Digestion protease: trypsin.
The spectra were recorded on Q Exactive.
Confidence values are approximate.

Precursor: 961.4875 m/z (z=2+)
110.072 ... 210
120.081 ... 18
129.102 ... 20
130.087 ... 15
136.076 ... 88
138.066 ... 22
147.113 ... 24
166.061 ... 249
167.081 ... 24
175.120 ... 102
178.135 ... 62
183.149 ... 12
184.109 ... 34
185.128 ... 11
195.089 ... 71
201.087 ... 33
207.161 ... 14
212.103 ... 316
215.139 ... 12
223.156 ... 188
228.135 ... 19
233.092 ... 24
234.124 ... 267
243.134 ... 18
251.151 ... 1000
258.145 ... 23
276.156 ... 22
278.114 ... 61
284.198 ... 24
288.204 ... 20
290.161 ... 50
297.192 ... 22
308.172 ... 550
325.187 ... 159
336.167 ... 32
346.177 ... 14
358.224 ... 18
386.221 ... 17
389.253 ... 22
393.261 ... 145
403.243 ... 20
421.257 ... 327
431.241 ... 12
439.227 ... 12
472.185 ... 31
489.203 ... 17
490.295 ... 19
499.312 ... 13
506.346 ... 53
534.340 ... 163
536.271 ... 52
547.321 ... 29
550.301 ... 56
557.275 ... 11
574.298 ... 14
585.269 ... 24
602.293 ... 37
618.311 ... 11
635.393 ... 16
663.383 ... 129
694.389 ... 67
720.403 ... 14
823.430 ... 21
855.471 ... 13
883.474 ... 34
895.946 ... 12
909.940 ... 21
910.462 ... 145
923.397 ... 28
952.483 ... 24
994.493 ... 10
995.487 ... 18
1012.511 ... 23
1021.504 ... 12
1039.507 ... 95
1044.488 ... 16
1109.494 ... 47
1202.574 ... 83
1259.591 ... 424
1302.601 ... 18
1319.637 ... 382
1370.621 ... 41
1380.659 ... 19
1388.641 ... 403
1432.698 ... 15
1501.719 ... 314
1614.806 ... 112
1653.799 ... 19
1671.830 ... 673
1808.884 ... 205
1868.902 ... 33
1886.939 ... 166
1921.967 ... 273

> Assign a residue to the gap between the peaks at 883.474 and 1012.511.
A residue mass of 129.043, that of glutamate (E), matches the observed gap of 129.037.

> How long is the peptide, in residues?
A total of 17 residues.

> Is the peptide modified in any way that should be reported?
No, there is none to report.

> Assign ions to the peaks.
  175.120 y1
  288.204 y2
  389.253 y3
  490.295 y4
  547.321 y5
  694.389 y6
  823.430 y7
  910.462 y8
  1039.507 y9
  1202.574 y10
  1259.591 y11
  1388.641 y12
  1501.719 y13
  1614.806 y14
  1671.830 y15
  1808.884 y16
  251.151 b2
  308.172 b3
  421.257 b4
  534.340 b5
  663.383 b6
  720.403 b7
  883.474 b8
  1012.511 b9
  1021.504 y9-H2O
  1370.621 y12-H2O
  1653.799 y15-H2O
  895.946 y16-H2O(2+)
  290.161 b3-H2O
  403.243 b4-H2O
  994.493 b9-H2O
  223.156 a2
  393.261 a4
  506.346 a5
  635.393 a6
  855.471 a8
  952.483 precursor-H2O(2+)
  1921.967 precursor
  195.089 int(HG)
  215.139 int(TI)
  243.134 int(LE)
  284.198 int(GLL)
  110.072 H immonium
  120.081 F immonium
  136.076 Y immonium

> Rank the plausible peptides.
LHGLLEGYESEFGTTIR (high, 99%)